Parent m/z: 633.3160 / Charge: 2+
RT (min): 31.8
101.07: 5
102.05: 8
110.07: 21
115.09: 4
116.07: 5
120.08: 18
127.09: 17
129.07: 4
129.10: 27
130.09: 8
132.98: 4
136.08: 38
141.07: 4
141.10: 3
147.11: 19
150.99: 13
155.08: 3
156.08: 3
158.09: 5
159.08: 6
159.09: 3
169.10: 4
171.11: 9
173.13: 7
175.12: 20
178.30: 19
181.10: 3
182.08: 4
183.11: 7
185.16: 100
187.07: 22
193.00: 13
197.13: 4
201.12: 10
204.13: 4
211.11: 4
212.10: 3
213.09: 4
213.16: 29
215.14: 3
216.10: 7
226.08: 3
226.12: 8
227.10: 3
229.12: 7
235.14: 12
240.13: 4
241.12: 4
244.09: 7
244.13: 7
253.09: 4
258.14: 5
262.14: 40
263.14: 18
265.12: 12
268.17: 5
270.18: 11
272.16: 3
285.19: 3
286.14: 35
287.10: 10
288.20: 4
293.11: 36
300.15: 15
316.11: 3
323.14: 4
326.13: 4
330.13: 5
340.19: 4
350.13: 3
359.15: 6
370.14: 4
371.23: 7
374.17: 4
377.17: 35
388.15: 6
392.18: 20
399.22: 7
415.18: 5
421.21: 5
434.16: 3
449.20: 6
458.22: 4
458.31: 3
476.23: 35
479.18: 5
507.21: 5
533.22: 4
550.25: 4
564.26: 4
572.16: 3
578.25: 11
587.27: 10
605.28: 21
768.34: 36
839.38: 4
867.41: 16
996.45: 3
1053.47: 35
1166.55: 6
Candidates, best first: {"VLGEVYEVDDK": "99%"}
PTMs: none
Molecular formula: C56H88N12O21
Calculated monoisotopic mass: 1264.6187 Da
Mass error: -1.0 ppm
Matched intensity: 67%
Backbone bonds with an ion: 10 of 10
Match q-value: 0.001
Protein: Gamma-glutamylcyclotransferase family protein (O3P69_005339, A0AAW0U7Z5)
Protein's organism: Scylla paramamosain
Residues whose order the peaks leave open: none
Fragment annotation:
mz,ion
185.16,a2
262.14,y2
136.08,imm Y
293.11,internal-YE
768.34,y6
1053.47,y9
377.17,y3
476.23,y4
286.14,internal-GEV
213.16,b2
129.10,y1-H2O
187.07,internal-GE
605.28,y5
392.18,internal-EVY
147.11,y1
263.14,internal-VY
867.41,y7
300.15,internal-LGE
235.14,internal-VY-CO
265.12,internal-YE-CO
270.18,b3
201.12,internal-EV-CO
587.27,y5-H2O
171.11,internal-LG
130.09,y1-NH3
102.05,imm E
229.12,internal-EV
371.23,a4
244.13,y2-H2O
399.22,b4
449.20,internal-GEVY
359.15,y3-H2O
1166.55,y10
159.08,internal-GE-CO
330.13,internal-VDD
507.21,internal-YEVD
211.11,internal-EV-H2O
458.22,y4-H2O
374.17,internal-EVY-H2O
996.45,y8

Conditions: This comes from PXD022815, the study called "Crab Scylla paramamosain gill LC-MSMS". Sample species: Scylla paramamosain. Digestion protease: trypsin. Spectra from Orbitrap Fusion Lumos, fragmentation method HCD.